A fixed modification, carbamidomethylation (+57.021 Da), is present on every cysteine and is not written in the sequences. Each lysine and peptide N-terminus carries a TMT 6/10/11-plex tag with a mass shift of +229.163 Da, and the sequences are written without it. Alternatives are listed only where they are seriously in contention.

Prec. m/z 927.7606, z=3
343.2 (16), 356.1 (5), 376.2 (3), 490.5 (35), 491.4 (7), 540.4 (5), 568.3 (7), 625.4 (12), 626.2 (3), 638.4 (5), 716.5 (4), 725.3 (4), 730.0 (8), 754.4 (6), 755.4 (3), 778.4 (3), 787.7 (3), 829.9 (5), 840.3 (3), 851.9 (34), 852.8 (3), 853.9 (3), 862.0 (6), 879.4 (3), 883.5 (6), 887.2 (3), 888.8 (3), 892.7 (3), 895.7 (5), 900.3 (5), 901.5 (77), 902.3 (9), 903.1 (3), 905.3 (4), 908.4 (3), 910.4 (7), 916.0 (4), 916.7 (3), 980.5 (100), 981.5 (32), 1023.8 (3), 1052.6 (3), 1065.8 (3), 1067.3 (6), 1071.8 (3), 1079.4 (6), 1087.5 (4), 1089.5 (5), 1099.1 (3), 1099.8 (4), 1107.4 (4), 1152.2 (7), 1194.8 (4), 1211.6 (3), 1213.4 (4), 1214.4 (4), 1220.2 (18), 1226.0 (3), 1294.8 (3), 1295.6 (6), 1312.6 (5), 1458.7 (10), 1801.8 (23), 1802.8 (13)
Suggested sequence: LFPEFDDSDYDEVPEEGPGAPAR
Confidence: very strong
Modified residues: only the fixed ones
Molecular formula: C121[13C]4H178N27[15N]O44
Intensity explained: 70%
Cleavages seen: 10 of 22
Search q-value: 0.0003
Source protein: Arf-GAP with Rho-GAP domain, ANK repeat and PH domain-containing protein 1 (ARAP1, Q96P48)
Organism: Homo sapiens
Order taken from the database: L1-E4, F5-D9, D11-E12, P18-A20, P21-R23
Assigned peaks: y3 at 343.2; y6 at 568.3; y7 at 625.4; y8 at 754.4; y9 at 883.5; y10 at 980.5; y11(2+) at 540.4; b4 at 716.5; b9 at 1295.6; b10 at 1458.7; b10(2+) at 730.0; b12(2+) at 851.9; b13 at 1801.8; b13(2+) at 901.5; b17(2+) at 1107.4; b11-H2O(2+) at 778.4; b2 or y10(2+) at 490.5; y22(2+) or b20(2+) at 1220.2; y8 iso1 at 755.4; y10 iso1 at 981.5; b13 iso1 at 1802.8

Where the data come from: The sample analysed here came from Homo sapiens. Digest: trypsin. The instrument was Orbitrap Fusion, and the fragmentation method was CID. Fragment tolerance: 0.5 m/z.